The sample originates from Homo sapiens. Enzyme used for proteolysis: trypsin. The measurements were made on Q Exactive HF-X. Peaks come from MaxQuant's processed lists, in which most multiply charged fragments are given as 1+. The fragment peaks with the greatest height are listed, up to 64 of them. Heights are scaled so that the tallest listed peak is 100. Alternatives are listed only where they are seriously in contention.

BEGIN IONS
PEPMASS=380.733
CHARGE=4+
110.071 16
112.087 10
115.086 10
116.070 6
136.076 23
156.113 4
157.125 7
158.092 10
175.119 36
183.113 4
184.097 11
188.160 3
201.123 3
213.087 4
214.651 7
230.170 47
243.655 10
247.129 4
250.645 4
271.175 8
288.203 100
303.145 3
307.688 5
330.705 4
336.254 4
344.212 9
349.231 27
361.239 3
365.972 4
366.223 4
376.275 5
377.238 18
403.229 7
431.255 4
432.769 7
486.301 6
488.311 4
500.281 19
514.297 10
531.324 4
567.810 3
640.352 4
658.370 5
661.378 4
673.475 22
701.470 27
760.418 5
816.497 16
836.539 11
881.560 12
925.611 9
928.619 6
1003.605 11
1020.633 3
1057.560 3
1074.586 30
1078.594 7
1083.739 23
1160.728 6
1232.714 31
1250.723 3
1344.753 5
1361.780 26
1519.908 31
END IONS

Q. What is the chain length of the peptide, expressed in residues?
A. A total of 8 residues.

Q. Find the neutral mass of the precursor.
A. Subtract 1.00728 from the m/z and multiply the result by 4: 1518.903 Da.

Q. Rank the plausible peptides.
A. (tmt)-NK(tmt)YRPDLR, confident, 99%

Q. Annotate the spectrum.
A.
imm(R-NH3) 112.087
imm(Y) 136.076
y1-NH3 158.092
y1 175.119
internal-PD 213.087
cleaved tag 230.170
y4++ 250.645
y2-NH3 271.175
y2 288.203
b1 344.212
y3 403.229
b3++ 432.769
y4 500.281
a2 673.475
b2 701.470
a3 836.539
b4-NH3 1003.605
b4 1020.633
b6 1232.714
precursor 1519.908

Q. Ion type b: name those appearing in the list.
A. b1, b2, b3, b4 and b6.

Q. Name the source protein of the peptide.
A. Large ribosomal subunit protein eL28 (RPL28, P46779), residues 100 to 107.